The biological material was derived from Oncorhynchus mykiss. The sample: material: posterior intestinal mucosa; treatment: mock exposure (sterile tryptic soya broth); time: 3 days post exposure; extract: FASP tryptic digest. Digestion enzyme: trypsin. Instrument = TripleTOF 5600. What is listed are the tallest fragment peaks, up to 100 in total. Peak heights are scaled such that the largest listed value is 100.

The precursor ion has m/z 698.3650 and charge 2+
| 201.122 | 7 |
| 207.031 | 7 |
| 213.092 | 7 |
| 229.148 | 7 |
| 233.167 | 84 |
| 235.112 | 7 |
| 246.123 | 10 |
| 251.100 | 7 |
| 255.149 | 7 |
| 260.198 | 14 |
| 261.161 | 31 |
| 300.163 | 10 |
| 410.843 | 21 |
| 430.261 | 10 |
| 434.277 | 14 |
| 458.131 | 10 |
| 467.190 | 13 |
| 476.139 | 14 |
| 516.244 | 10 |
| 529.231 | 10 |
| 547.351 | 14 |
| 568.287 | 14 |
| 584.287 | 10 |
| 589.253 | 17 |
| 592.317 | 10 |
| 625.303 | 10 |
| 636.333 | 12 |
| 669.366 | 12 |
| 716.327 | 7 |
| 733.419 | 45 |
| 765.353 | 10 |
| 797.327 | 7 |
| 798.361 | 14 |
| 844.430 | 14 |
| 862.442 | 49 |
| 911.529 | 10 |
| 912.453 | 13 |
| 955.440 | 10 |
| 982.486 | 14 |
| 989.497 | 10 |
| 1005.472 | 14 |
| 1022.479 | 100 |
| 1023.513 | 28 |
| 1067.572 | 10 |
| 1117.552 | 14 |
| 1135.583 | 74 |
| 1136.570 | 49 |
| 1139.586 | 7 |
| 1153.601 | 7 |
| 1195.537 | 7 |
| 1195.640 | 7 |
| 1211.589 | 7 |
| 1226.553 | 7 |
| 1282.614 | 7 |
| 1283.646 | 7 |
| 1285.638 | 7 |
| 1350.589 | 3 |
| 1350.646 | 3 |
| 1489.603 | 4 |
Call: LFIC(+57.02)EADLSSIK
Confidence: very strong, 99%
Modified residues: carbamidomethylation on C4
Calculated mass: 1394.7116 Da
Cleavages seen: 7 of 11
Order taken from the database: A6-D7, L8-S10, I11-K12
Matched peaks:
- y_2, 260.20
- y_5, 547.35
- y_7, 733.42
- y_8, 862.44
- y_9, 1022.48
- y_10, 1135.58
- y_10++, 568.29
- y_11, 1282.61
- b_2, 261.16
- y_8-H2O, 844.43
- y_9-NH3, 1005.47
- y_10-H2O, 1117.55
- a_2, 233.17